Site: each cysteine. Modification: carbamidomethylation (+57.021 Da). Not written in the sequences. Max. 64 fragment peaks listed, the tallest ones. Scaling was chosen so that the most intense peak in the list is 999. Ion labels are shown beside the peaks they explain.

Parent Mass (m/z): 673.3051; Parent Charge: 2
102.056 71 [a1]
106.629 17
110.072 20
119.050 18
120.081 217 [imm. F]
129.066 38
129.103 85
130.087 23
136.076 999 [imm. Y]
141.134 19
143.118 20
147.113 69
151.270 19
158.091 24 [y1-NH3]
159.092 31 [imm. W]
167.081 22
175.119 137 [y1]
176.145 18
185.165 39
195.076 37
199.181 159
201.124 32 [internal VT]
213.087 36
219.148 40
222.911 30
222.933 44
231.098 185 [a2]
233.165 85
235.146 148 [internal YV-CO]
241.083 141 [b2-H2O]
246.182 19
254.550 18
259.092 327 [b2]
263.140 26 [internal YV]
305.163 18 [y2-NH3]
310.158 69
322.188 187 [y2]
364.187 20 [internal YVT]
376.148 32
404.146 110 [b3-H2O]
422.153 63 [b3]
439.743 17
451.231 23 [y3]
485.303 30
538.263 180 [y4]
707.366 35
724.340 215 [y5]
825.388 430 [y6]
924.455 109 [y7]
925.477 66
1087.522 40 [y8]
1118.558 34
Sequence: EEYVTWSEFR
Conf.: almost certain
Also possible: none found
Mods: none
Elemental formula: C62H84N14O20
Intensity explained: 76%
Cleavages seen: 8 of 9
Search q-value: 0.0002
From protein: SPT3 protein (SMACR_01829, A0A8S9A0L7)
Precursor neutral mass: 1344.596 Da

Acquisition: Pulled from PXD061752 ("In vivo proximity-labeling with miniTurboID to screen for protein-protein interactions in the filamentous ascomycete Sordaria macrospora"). The origin of the sample is Sordaria macrospora. Cleaved with trypsin. The instrument in this experiment was Q Exactive HF. Multiply charged fragments may be listed at their singly charged m/z, since the data were charge-deconvoluted.